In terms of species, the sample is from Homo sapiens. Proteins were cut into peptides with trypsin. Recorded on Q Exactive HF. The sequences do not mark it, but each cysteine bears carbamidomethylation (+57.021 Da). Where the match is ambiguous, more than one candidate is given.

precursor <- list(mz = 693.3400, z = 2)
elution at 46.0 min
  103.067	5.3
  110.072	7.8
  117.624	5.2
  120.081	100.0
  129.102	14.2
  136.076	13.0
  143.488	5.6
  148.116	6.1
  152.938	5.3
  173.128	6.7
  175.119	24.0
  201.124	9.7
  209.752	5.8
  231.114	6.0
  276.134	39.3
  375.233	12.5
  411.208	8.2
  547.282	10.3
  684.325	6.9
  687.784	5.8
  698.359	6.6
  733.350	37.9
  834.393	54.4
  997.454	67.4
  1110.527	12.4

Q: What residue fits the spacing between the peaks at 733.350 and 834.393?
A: Peak-to-peak difference 101.043; matches threonine (T), residue mass 101.048.

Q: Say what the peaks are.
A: y1 = 175.12, y3 = 375.23, y5 = 547.28, y7 = 733.35, y8 = 834.39, y9 = 997.45, y10 = 1110.53, b3 = 276.13, parent-18^2 = 684.33, internal TV-28 = 173.13, internal TV = 201.12, imm F = 120.08, imm Y = 136.08

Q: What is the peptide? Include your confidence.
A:
* AGFLYTGEGDTVR: 99%

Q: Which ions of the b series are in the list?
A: b3.

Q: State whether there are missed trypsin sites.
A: Missed sites: 0.